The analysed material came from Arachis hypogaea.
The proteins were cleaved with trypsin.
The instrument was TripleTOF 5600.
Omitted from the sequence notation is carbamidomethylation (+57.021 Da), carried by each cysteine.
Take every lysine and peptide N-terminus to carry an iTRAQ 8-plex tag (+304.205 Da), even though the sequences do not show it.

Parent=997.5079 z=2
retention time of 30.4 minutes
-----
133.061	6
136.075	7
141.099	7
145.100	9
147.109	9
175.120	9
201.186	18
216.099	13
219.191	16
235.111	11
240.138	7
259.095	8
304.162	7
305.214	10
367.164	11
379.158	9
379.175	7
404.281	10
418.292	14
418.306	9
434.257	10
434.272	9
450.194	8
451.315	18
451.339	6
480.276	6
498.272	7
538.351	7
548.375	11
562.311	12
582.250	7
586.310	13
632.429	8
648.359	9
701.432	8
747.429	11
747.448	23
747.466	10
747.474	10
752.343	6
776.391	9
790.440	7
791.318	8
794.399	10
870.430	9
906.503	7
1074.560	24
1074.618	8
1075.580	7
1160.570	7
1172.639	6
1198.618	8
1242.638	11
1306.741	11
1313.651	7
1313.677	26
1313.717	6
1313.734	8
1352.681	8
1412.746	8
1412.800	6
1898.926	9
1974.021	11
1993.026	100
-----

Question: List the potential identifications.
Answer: ITIDPDDPAAVSQYAN
Probability: 0.99
Other candidates: nothing close

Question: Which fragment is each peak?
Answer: {"b10+": 1313.677, "b7+": 1074.560, "b4+": 747.448, "b1+": 418.292, "b9+": 1242.638, "y3+": 367.164, "int. SQY": 379.158, "int. SQYA": 450.194, "b11+": 1412.746, "b3+": 632.429, "immonium Y": 136.075, "y5+": 582.250, "y7+": 752.343, "y1+": 133.061}

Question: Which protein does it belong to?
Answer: ATP synthase 24 kDa subunit, mitochondrial (Ahy_A03g011981, A0A445DS79), residues 71 to 86; it is shared, with other genes numbering 1.

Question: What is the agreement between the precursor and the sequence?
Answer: That is an error of +3.3 ppm, since the calculated m/z is 997.5046.

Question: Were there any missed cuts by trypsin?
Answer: It has none.

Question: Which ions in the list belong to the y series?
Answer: y1, y3, y5 and y7.